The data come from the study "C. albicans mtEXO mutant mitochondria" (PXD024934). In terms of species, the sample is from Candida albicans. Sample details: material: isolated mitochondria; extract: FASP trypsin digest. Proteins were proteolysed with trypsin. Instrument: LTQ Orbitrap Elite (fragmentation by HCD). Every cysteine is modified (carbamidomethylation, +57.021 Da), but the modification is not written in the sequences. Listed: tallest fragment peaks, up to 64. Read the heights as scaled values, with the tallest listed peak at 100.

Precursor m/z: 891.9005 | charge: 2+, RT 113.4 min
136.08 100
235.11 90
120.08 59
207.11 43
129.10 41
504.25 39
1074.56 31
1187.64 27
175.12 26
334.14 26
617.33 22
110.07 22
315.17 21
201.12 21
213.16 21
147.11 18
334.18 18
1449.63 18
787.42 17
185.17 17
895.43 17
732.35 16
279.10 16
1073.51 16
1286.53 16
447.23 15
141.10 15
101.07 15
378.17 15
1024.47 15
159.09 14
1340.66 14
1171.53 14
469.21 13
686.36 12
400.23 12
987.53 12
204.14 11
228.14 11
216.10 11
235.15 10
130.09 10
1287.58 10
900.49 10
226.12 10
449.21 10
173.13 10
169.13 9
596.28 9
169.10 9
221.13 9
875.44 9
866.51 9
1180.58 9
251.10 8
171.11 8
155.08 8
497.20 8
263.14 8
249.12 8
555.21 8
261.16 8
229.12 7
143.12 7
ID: YAVYDFEYDIGGGEGK, 99%
Elemental formula: C82H111N17O28 | Share of listed intensity explained: 60% | Cleavages seen: 11 of 15 | Protein: Cofilin (COF1, A0A1D8PMW6) | Protein positions: 64-79 | Organism: Candida albicans | Observed mass: 1781.786 Da | Order not shown by the fragments: Y1-A2, Y4-D5, G12-E14
Marked peaks:
136.08 100 "immonium Y"
235.11 90 "b2"
120.08 59 "immonium F"
207.11 43 "a2"
129.10 41 "y1-H2O"
504.25 39 "y6"
1074.56 31 "?"
1187.64 27 "?"
175.12 26 "?"
334.14 26 "?"
617.33 22 "y7"
110.07 22 "?"
315.17 21 "y3-H2O"
201.12 21 "DI-CO internal"
213.16 21 "?"
147.11 18 "y1"
334.18 18 "b3"
1449.63 18 "y13"
787.42 17 "?"
185.17 17 "?"
895.43 17 "y9"
732.35 16 "y8"
279.10 16 "YD internal"
1073.51 16 "?"
1286.53 16 "?"
447.23 15 "y5"
141.10 15 "?"
101.07 15 "?"
378.17 15 "VYD internal"
1024.47 15 "y10"
159.09 14 "?"
1340.66 14 "?"
1171.53 14 "y11"
469.21 13 "?"
686.36 12 "?"
400.23 12 "?"
987.53 12 "?"
204.14 11 "y2"
228.14 11 "IGG internal"
216.10 11 "?"
235.15 10 "VY-CO internal"
130.09 10 "y1-NH3"
1287.58 10 "?"
900.49 10 "?"
226.12 10 "?"
449.21 10 "AVYD internal"
173.13 10 "?"
169.13 9 "?"
596.28 9 "?"
169.10 9 "?"
221.13 9 "?"
875.44 9 "?"
866.51 9 "?"
1180.58 9 "?"
251.10 8 "YD-CO internal"
171.11 8 "AV internal"
155.08 8 "?"
497.20 8 "?"
263.14 8 "VY internal"
249.12 8 "?"
555.21 8 "YDFE internal"
261.16 8 "?"
229.12 7 "DI internal"
143.12 7 "AV-CO internal"
Probably mixed in: FADYVISSLTGGATPAGR, charge 2, m/z 891.96; its peaks: y1 = 175.12 | b3 = 334.14 | y4 = 400.23 | b4 = 497.20 | b5 = 596.28 | y8 = 686.36 | y9 = 787.42 | y11 = 987.53 | y12 = 1074.56 | y13 = 1187.64